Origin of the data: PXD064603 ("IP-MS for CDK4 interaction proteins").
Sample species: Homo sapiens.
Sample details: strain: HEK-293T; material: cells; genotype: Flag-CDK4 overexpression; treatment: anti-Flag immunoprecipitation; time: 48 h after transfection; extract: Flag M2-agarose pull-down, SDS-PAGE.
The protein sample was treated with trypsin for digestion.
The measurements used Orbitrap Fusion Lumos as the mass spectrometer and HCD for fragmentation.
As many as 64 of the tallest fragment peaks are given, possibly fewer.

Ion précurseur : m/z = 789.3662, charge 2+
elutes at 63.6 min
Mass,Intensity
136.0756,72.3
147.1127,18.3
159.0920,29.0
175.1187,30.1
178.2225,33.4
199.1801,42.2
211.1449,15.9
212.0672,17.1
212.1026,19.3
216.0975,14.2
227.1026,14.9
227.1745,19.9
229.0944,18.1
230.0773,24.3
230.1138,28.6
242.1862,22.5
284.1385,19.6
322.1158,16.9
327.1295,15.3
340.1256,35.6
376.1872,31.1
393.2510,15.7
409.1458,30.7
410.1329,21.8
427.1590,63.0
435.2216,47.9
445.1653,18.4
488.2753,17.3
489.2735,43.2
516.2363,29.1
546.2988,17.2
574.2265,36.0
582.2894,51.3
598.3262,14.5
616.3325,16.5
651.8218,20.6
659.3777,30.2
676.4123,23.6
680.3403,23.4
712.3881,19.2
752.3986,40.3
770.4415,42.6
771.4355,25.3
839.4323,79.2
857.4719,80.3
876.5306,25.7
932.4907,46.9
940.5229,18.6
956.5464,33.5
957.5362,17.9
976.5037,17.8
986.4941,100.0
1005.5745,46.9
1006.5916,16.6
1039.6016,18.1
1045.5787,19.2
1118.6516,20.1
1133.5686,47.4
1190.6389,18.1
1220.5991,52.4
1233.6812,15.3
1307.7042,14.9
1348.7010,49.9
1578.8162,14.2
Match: (+27.99)-NSQSFFSGLFGGSSK
Probability: 0.85
Runners-up: none
Modifications: formylation on the N-terminus; Chemical formula: C70H100N18O24; Precursor error: +1.3 ppm; Cleavages seen: 9 of 14; Protein: Alpha-soluble NSF attachment protein (NAPA, P54920); Position in protein: 23-37; Measured neutral mass: 1576.718 Da; Order not fixed by the main ion series: N1-S2, G8-L9, G11-S14
Labelled peaks:
y1	147.1127
b2-H2O	212.0672
b2	230.0773
b3-H2O	340.1256
b4-H2O	427.1590
y5	435.2216
b4	445.1653
b5-H2O	574.2265
y6	582.2894
y8	752.3986
y9	839.4323
y10	986.4941
y11	1133.5686
y12	1220.5991